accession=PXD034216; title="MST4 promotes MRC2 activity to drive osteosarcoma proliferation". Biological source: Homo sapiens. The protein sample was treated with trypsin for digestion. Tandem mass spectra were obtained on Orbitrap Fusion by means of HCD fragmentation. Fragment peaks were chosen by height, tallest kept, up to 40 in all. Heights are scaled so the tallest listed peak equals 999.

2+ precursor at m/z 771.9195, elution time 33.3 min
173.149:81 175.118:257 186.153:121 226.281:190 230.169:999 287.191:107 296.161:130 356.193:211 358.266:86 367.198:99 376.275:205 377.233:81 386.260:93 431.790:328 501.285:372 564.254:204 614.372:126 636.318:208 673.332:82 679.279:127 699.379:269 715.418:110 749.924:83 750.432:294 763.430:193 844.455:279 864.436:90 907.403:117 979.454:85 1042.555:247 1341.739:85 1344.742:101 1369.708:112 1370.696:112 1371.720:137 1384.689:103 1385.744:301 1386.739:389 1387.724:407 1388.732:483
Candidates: {"[TMT6plex]-GVDLTEPTQPTR": "99%"}
Mods: a TMT 6/10/11-plex tag on the N-terminus
Molecular formula: C63[13C]4H112N17[15N]O23
Theoretical neutral mass: 1541.8252 Da
Precursor mass error: -0.5 ppm
Share of listed intensity explained: 39%
Bond coverage: 8 of 11
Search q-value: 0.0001
Species: Homo sapiens
Residues the ladder does not order: P7-T8, Q9-T11
Fragment assignments: y1 at 175.118; y6 at 699.379; b1 at 287.191; b2 at 386.260; b3 at 501.285; b4 at 614.372; b5 at 715.418; b6 at 844.455; b8 at 1042.555; y3-NH3 at 356.193; a2 at 358.266; tag ion at 230.169